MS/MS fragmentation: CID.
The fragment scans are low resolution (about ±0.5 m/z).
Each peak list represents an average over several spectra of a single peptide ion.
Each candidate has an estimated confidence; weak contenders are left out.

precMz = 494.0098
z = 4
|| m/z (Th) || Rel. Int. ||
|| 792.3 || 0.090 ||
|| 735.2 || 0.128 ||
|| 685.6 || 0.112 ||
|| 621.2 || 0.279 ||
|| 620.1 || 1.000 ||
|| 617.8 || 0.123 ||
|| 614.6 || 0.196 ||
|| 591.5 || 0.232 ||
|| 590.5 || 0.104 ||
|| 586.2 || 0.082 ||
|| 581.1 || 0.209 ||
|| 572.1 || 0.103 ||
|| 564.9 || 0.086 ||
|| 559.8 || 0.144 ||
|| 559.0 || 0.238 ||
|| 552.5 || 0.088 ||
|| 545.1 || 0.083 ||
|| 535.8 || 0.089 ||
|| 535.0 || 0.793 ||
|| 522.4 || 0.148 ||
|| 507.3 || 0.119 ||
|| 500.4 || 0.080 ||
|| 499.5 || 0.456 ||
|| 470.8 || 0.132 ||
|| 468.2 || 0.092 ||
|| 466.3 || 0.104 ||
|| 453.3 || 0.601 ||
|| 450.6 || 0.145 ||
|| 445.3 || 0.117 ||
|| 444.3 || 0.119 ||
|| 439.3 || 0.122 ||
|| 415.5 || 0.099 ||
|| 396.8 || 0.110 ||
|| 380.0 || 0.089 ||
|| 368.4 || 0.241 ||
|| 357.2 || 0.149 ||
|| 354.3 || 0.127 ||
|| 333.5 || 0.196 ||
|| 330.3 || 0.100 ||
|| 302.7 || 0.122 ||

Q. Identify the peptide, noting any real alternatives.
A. SGHPGAPMGLAPAAHVLFSR, very strong

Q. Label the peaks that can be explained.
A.
mz,ion
368.4,b8 2+
396.8,b9 2+
453.3,b10 2+
499.5,y9 2+
507.3,b6
535.0,y10 2+
586.2,b7-H2O
591.5,y11 2+
620.1,y12 2+
685.6,y13 2+
735.2,b8
792.3,b9

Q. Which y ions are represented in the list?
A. y9, y10, y11, y12 and y13.

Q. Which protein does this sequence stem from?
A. Probable transketolase (SPBC2G5.05, Q9URM2), residues 30 to 49.

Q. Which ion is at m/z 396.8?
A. m/z 396.8 is due to b9 2+, that is, the first 9 residues (SGHPGAPMG), charge 2+.